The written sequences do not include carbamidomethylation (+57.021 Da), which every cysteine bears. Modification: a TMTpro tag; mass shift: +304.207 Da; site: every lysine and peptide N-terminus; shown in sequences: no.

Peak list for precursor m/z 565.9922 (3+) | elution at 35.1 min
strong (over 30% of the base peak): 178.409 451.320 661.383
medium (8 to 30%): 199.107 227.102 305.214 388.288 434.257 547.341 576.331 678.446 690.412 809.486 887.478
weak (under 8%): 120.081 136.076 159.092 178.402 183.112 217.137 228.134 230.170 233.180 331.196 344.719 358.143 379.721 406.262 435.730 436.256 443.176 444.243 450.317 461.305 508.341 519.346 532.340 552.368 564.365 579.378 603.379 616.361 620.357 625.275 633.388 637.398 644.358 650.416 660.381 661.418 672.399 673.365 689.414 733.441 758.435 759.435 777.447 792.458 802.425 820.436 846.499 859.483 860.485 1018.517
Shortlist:
* EINPEMLNK [99%]
Modified residues: only the fixed ones; Chemical formula: C62[13C]14H128N14[15N]4O22S; Theoretical neutral mass: 1694.9522 Da; Mass error: +1.5 ppm; Bond coverage: 7 of 8; Protein: Ubiquitin carboxyl-terminal hydrolase isozyme L1 (UCHL1, P09936); Protein positions: 7-15; Residues the ladder does not order: L7-N8
Explained peaks: PE-CO internal 199.107, PE internal 227.102, IN internal 228.134, cleaved tag 305.214, PEM internal 358.143, a1 406.262, b1 434.257, y1 451.320, a2 519.346, b2 547.341, a3 633.388, b3-NH3 644.358, b3 661.383, y3-NH3 661.418, y3 678.446, b4 758.435, y4-NH3 792.458, y4 809.486, a5 859.483, b5 887.478, b6 1018.517

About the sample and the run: The sample was taken from Homo sapiens. Protease: trypsin. Measured on Orbitrap Fusion Lumos (HCD).